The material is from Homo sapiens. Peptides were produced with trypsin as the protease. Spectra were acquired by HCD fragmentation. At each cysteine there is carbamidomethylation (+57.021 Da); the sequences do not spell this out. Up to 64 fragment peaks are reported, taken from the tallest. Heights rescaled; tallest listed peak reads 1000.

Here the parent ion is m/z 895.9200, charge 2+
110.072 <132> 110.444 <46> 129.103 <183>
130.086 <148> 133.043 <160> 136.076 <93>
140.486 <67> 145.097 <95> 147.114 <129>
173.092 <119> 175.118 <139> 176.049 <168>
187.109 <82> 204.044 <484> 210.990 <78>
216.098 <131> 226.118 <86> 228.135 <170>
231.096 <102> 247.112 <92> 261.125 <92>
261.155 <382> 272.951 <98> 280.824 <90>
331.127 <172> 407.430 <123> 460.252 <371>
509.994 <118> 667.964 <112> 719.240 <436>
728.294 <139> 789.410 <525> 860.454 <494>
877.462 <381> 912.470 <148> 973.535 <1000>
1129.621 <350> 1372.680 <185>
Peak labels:
* 129.103 = y1-H2O
* 130.086 = y1-NH3
* 133.043 = C(cam) immonium
* 147.114 = y1
* 176.049 = a1
* 204.044 = b1
* 216.098 = internal SQ
* 261.155 = y2
* 331.127 = internal SQD
* 460.252 = y4
* 719.240 = b6
* 789.410 = y7
* 860.454 = y8
* 973.535 = y9
* 1129.621 = y11
Peptide: [+43.0058]-CSQDQGVLASELAQNK
Reliability: confident, 99%
Lower-ranked matches: nothing close
Modifications: carbamylation on the N-terminus
Calculated monoisotopic mass: 1789.8265 Da
Precursor error: -0.6 ppm
From protein: Coiled-coil domain-containing protein 86 (CCDC86, Q9H6F5)
Position in protein: 127-142
Measured neutral mass: 1789.825 Da
Order not fixed by the main ion series: S2-Q5, S10-L12, A13-Q14